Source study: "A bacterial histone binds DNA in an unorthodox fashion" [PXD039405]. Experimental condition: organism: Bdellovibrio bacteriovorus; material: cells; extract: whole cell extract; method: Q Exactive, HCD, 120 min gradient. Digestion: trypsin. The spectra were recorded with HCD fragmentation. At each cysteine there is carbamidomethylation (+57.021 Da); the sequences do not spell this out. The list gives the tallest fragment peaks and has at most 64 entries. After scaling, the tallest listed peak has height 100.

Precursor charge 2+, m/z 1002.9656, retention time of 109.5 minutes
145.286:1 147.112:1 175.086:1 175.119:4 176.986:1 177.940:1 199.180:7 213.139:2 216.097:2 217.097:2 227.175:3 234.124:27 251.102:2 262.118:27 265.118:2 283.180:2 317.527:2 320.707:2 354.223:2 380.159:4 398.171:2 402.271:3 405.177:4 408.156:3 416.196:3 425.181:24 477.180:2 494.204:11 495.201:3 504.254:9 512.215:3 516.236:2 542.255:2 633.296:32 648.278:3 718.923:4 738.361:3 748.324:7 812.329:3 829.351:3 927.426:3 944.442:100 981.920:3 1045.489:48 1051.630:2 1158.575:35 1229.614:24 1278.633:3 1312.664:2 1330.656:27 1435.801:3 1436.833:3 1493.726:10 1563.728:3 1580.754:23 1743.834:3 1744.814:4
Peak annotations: y_1 (175.119); y_4 (504.254); y_5 (633.296); y_6 (748.324); y_8 (944.442); y_9 (1045.489); y_10 (1158.575); y_11 (1229.614); y_12 (1330.656); y_13 (1493.726); y_14 (1580.754); y_15 (1743.834); b_2 (262.118); b_3 (425.181); b_4 (512.215); y_8-NH3 (927.426); y_12-H2O (1312.664); y_13-H2O^2+ (738.361); y_14-NH3 (1563.728); b_3-NH3 (408.156); b_4-H2O (494.204); b_7-H2O (829.351); a_2 (234.124); int. NT (216.097); int. YS (251.102); int. YT (265.118); int. FYS-H2O (380.159); int. FYS (398.171)
Candidate sequences:
  NFYSYTALTPVDENNTR (99%)
Mods: none; Formula: C88H129N23O31; Explained intensity: 86%; Bonds covered: 12 of 16; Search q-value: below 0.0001; Source protein: 2Fe-2S ferredoxin (B9G79_02955, A0A1Z3N554); Taxon: Bdellovibrio bacteriovorus